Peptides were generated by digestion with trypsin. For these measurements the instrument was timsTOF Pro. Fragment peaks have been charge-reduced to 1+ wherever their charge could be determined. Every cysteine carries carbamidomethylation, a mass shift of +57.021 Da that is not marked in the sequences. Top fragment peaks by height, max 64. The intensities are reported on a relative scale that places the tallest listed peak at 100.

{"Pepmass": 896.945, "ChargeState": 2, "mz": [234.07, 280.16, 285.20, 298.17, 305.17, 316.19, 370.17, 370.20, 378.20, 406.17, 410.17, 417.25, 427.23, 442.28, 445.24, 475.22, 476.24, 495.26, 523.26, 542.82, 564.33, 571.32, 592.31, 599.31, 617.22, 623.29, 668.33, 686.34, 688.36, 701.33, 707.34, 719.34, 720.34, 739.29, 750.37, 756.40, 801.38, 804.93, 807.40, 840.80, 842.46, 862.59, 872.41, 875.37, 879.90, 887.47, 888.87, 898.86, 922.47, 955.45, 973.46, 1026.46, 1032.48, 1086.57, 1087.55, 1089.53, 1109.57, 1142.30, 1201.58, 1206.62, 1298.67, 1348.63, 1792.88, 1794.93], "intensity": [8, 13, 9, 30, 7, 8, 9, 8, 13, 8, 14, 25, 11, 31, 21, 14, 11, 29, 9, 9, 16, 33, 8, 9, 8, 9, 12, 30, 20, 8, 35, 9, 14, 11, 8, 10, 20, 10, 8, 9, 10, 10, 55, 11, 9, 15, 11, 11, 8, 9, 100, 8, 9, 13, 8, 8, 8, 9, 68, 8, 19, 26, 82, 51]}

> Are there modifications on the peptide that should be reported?
No reportable modification.

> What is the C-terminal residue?
R = arginine.

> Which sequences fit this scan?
{"PTVFFDITADDEPLGR": 0.99}

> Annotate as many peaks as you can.
442.28 = y4+, 571.32 = y5+, 686.34 = y6+, 801.38 = y7+, 872.41 = y8+, 973.46 = y9+, 1201.58 = y11+, 1348.63 = y12+, 298.17 = b3+, 445.24 = b4+, 592.31 = b5+, 707.34 = b6+, 668.33 = y6-H2O+, 955.45 = y9-H2O+, 280.16 = b3-H2O+, 427.23 = b4-H2O+, 1089.53 = b10-H2O+, 417.25 = a4+, 1792.88 = precursor+, 495.26 = internal TVFF

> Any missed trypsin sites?
Zero.

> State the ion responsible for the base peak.
mz=973.46; ion=y9+; description=the last 9 residues (TADDEPLGR), charge 1+

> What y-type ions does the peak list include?
y4, y5, y6, y7, y8, y9, y11 and y12.